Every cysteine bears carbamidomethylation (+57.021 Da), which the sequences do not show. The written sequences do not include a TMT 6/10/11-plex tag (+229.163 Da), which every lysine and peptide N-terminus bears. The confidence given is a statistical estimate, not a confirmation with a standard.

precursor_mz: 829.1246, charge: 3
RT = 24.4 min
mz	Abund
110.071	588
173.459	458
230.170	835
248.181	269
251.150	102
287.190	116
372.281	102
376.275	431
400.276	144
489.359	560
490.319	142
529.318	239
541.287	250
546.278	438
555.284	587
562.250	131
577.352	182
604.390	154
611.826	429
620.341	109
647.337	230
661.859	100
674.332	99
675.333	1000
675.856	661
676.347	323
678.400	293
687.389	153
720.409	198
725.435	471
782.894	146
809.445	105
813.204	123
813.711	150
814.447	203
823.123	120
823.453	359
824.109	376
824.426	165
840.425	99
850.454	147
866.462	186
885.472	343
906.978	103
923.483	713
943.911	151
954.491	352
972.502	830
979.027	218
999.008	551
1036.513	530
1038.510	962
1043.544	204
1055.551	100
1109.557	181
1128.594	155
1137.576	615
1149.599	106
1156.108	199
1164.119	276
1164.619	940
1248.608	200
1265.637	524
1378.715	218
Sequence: GIEGTYADLCTNKDLK (high)
PTMs: only the fixed ones; Monoisotopic mass: 2484.3503 Da; Bonds covered: 10 of 15; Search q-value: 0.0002; From protein: Long-chain-fatty-acid--CoA ligase 6 (ACSL6, Q9UKU0); Residues: 616-631; Organism: Homo sapiens; Observed mass: 2484.352 Da
Peak labels: 376.275 y(1), 489.359 y(2), 604.390 y(3), 725.435 y(8)^2, 979.027 y(13)^2, 1043.544 y(14)^2, 287.190 b(1), 400.276 b(2), 529.318 b(3), 687.389 b(5), 850.454 b(6), 1036.513 b(8), 1149.599 b(9), 999.008 b(14)^2, 1055.551 b(15)^2, 809.445 y(10)-H2O^2, 372.281 a(2), 823.123 prec-H2O^3, 823.453 prec-NH3^3, 230.170 intact tag

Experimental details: The sample originates from Homo sapiens. The digestion used trypsin. Fragmentation by HCD; spectra measured on Orbitrap Fusion.